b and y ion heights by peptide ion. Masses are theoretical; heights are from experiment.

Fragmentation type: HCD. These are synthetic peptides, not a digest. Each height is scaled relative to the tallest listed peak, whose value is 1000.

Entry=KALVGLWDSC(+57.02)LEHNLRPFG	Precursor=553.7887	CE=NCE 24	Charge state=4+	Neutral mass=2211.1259
         m/z            I          Ion
======================================
     200.139           11           b2
     223.108           11           y2
     291.702           15         b6²⁺
     313.223           44           b3
     320.160           25           y3
     384.742           91         b7²⁺
     412.292           90           b4
     442.255           30         b8²⁺
     443.884           42        y11³⁺
     469.313          365           b5
     482.226           50        y12³⁺
     485.771           15         b9²⁺
     541.791           72         y9²⁺
     544.253          374        y13³⁺
     581.947           20        y14³⁺
     582.397          711           b6
     621.806          138        y10²⁺
     665.322          431        y11²⁺
     703.389           12           y6
     722.836         1000        y12²⁺
     768.477           30           b7
     815.875          430        y13²⁺
     883.504           16           b8

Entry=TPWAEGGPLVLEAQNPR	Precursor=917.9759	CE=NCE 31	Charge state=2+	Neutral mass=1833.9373
         m/z            I          Ion
======================================
     175.119          143           y1
     199.108          179           b2
     272.172          204           y2
     385.187          207           b3
     386.215           76           y3
     456.224          327           b4
     514.273          117           y4
     699.310           87           b7
     714.353          258           y6
     827.437          634           y7
     867.452          247        y16²⁺
     909.446          224           b9
     926.505          199           y8
    1008.515          122          b10
    1136.642          558          y10
    1193.664          302          y11
    1250.685         1000          y12
    1379.728          563          y13
    1450.765          431          y14
    1636.844          168          y15

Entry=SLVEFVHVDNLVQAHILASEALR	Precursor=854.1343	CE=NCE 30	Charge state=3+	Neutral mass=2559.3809
         m/z            I          Ion
======================================
     175.119          490           y1
     201.123          719           b2
     288.203          109           y2
     300.192          160           b3
     429.234          180           b4
     505.293          329         y9²⁺
     575.315          119           y5
     576.303          146           b5
     646.352          435           y6
     759.436         1000           y7
     825.452          436        y15²⁺
     844.941          459        b15²⁺
     872.520          822           y8
     874.986          431        y16²⁺
     943.516          979        y17²⁺
     993.050          391        y18²⁺
     993.544          289        b18²⁺
    1009.579          620           y9
    1080.616          385          y10
    1131.105          125        y20²⁺
    1208.675          178          y11
    1253.652          164          b11
    1307.743          144          y12

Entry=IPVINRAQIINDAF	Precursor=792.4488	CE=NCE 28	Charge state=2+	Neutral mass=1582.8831
         m/z            I          Ion
======================================
     166.086          150           y1
     211.144          220           b2
     237.123          136           y2
     310.213          245           b3
     352.150           53           y3
     423.297           57           b4
     446.772          274         b8²⁺
     466.193          121           y4
     503.314          357         b9²⁺
     537.340           20           b5
     559.856          164        b10²⁺
     579.277          115           y5
     616.877          158        b11²⁺
     637.846            4        y11²⁺
     674.391         1000        b12²⁺
     692.361           46           y6
     693.441           65           b6
     709.909          346        b13²⁺
     735.907          194        y13²⁺
     764.478           72           b7
     820.420           13           y7
     891.457            5           y8
     892.536          343           b8
    1005.620          440           b9
    1047.558           26           y9
    1118.704          373          b10
    1161.601          118          y10
    1232.747           80          b11
    1274.685          135          y11
    1347.774           61          b12
    1373.754          109          y12
    1418.811           28          b13
    1470.806           55          y13

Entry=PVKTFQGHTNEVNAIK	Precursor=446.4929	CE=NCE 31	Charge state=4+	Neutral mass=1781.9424
         m/z            I          Ion
======================================
     147.113          756           y1
     197.128          302           b2
     260.197          313           y2
     272.676           19         y5²⁺
     287.173           49         b5²⁺
     299.164          262         b8³⁺
     325.223           99           b3
     331.234          254           y3
     332.847           98         b9³⁺
     361.524          125        y10³⁺
     370.861          387        b10³⁺
     413.875          697        b11³⁺
     426.271           45           b4
     445.277          826           y4
     446.898          105        b12³⁺
     448.243          278         b8²⁺
     484.913          100        b13³⁺
     498.767          124         b9²⁺
     508.592           32        b14³⁺
     513.272           83         y9²⁺
     529.614          139        y14³⁺
     541.783          122        y10²⁺
     544.345          279           y5
     555.788          277        b10²⁺
     562.637          102        y15³⁺
     605.812           70        y11²⁺
     620.309         1000        b11²⁺
     669.844          290        b12²⁺
     673.388          237           y6
     679.347          117        y12²⁺
     701.398           38           b6
     726.865          274        b13²⁺
     729.870          246        y13²⁺
     762.384          129        b14²⁺
     787.431          104           y7
     793.918           38        y14²⁺
     888.479           62           y8

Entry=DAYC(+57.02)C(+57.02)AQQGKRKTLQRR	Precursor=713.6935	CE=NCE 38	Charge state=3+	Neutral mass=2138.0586
         m/z            I          Ion
======================================
     175.119         1000           y1
     187.071          147           b2
     350.135          133           b3
     571.865           76         y9²⁺
     572.363           56           y4
     699.924           93        y11²⁺
     735.442          272        y12²⁺
     815.458          334        y13²⁺
     895.473          412        y14²⁺
     982.981           62        b16²⁺

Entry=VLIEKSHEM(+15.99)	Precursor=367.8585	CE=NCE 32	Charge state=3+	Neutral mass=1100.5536
         m/z            I          Ion
======================================
     166.053          359           y1
     213.160          155           b2
     295.096          156           y2
     324.145           62         y5²⁺
     388.666           76         y6²⁺
     432.155          529           y3
     445.208          200         y7²⁺
     501.750           66         y8²⁺
     519.187          677           y4
     647.282          641           y5
     776.324         1000           y6
     889.408          156           y7

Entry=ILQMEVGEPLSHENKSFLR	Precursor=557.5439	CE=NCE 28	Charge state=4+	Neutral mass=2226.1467
         m/z            I          Ion
======================================
     175.119           26           y1
     227.175          222           b2
     288.203           12           y2
     355.234          111           b3
     373.196           16         y9³⁺
     382.724           21         y6²⁺
     435.271           17           y3
     443.242          471        y11³⁺
     486.274           27           b4
     505.263           72        y13³⁺
     515.775           33         y8²⁺
     522.303           32           y4
     538.286           65        y14³⁺
     559.291          137         y9²⁺
     569.291           12        b15³⁺
     581.300           15        y15³⁺
     598.301           11        b16³⁺
     615.317           98           b5
     615.833           54        y10²⁺
     624.981           69        y16³⁺
     664.359         1000        y11²⁺
     667.667           65        y17³⁺
     705.362           44        y18³⁺
     714.385           35           b6
     728.881           66        y12²⁺
     757.392          403        y13²⁺
     764.441           14           y6
     771.407           50           b7
     806.926          179        y14²⁺
     871.447          106        y15²⁺
     893.484           14           y7
     936.967           74        y16²⁺

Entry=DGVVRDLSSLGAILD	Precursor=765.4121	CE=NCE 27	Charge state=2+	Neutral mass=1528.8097
         m/z            I          Ion
======================================
     134.045           12           y1
     173.056            6           b2
     247.129          553           y2
     272.124           64           b3
     360.213          104           y3
     371.193           15           b4
     431.250            8           y4
     465.238           20         b9²⁺
     488.271           36           y5
     521.780           64        b10²⁺
     527.294           50           b5
     550.291          756        b11²⁺
     585.809          739        b12²⁺
     601.356           22           y6
     642.351          230        b13²⁺
     688.388           13           y7
     698.893           50        b14²⁺
     755.405          114           b7
     775.420           14           y8
     842.437          102           b8
     929.469          109           b9
    1042.553          179          b10
    1099.574          137          b11
    1159.632           17          y11
    1170.611         1000          b12
    1258.700            8          y12
    1283.695          479          b13

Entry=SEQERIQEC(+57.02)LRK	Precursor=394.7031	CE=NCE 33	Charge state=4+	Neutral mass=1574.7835
         m/z            I          Ion
======================================
     147.113          969           y1
     217.082          498           b2
     288.668          357         y4²⁺
     303.214          362           y2
     353.189           59         y5²⁺
     368.210          118         y8³⁺
     411.224           85         y9³⁺
     416.298          541           y3
     551.811          337         y8²⁺
     576.329         1000           y4
     616.332          778         y9²⁺
     680.362          100        y10²⁺
     705.371          782           y5
     833.430          121           y6

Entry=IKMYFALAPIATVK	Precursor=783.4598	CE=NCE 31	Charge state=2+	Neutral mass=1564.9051
         m/z            I          Ion
======================================
     147.113          135           y1
     242.186          729           b2
     246.181          107           y2
     347.229          186           y3
     373.227          522           b3
     418.266          183           y4
     518.288           23         b9²⁺
     531.350           10           y5
     536.290          112           b4
     628.403         1000           y6
     660.873           13        b12²⁺
     683.359           95           b5
     699.440          638           y7
     726.918          274        y13²⁺
     754.396          181           b6
     812.524          477           y8
     867.480           99           b7
     883.561          683           y9
     938.517          140           b8
    1030.630          676          y10
    1035.570           18           b9
    1148.654           19          b10
    1193.693          546          y11
    1219.691           33          b11
    1320.738           19          b12
    1324.733          595          y12

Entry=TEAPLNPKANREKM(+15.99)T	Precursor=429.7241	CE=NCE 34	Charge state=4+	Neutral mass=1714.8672
         m/z            I          Ion
======================================
     120.066          104           y1
     231.098          749           b2
     267.101          103           y2
     302.135           79           b3
     364.194           41         y9³⁺
     395.196           42           y3
     399.187           25           b4
     433.213           62         y7²⁺
     439.903           32        y11³⁺
     461.753           22         b9²⁺
     472.254          716        y12³⁺
     495.933           95        y13³⁺
     497.261          167         y8²⁺
     512.271           43           b5
     532.944           12        b14³⁺
     545.787         1000         y9²⁺
     602.809          508        y10²⁺
     659.351          309        y11²⁺
     680.340           15           y5
     707.877          278        y12²⁺
     743.396           15        y13²⁺
     794.383           71           y6
     865.420          249           y7
     922.499           15           b9
     993.515           50           y8
    1090.567          140           y9

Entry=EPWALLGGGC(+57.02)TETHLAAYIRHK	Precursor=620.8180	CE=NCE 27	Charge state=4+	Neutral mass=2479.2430
         m/z            I          Ion
======================================
     147.113          242           y1
     533.940           77        y13³⁺
     552.947          106        y14³⁺
     553.357           68           y4
     571.955          254        y15³⁺
     590.962          790        y16³⁺
     597.303          212           b5
     605.346          149        y10²⁺
     628.656          604        y17³⁺
     666.351          123        y18³⁺
     669.867          113        y11²⁺
     710.387           97           b6
     720.391          370        y12²⁺
     752.057          116        y20³⁺
     787.457          113           y6
     800.407          227        y13²⁺
     824.430          118           b8
     828.917          262        y14²⁺
     857.428          178        y15²⁺
     885.939         1000        y16²⁺
     942.481          166        y17²⁺